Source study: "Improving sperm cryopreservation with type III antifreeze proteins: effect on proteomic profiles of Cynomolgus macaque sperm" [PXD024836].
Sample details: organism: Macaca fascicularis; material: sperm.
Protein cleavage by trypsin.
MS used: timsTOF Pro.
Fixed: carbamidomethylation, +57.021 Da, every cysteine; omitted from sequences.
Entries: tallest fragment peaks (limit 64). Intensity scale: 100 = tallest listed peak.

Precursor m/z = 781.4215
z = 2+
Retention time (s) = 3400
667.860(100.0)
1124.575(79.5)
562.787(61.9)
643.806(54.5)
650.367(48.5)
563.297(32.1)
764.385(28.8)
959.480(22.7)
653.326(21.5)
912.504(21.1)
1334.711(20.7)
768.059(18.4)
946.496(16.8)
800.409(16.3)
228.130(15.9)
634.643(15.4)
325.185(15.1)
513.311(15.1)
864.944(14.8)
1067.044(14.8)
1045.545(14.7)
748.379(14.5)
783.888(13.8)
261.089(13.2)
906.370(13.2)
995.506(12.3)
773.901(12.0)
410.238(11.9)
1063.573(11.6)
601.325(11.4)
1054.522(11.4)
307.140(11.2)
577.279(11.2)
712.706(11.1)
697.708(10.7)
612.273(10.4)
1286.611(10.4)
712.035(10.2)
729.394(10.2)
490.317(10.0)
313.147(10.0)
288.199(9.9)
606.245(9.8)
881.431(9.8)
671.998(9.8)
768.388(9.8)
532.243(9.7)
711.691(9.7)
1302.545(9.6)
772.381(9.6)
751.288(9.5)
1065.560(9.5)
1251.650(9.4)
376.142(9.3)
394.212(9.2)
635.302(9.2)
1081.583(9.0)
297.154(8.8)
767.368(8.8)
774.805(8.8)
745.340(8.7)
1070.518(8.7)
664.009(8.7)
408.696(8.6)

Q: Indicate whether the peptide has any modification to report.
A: No, there is none to report.

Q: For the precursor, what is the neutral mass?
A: 1560.828 Da [(m/z − 1.00728) × 2].

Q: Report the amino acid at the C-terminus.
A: Residue: arginine (R).

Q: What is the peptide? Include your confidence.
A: NLPLPDYVHPQLR [99%]

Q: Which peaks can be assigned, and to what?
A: b2+ 228.130, y2+ 288.199, b3+ 325.185, y4+ 513.311, y9++ 562.787, int(PDYVH) 612.273, y5+ 650.367, y11++ 667.860, y7+ 912.504, y9+ 1124.575, y11+ 1334.711

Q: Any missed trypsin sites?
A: No, none.

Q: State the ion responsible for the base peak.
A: m/z 667.860, ion y11++, the last 11 residues (PLPDYVHPQLR), charge 2+.

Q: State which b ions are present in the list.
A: b2 and b3.

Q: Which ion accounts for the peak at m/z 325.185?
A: The peak at m/z 325.185 comes from b3+, that is, the first 3 residues (NLP), charge 1+.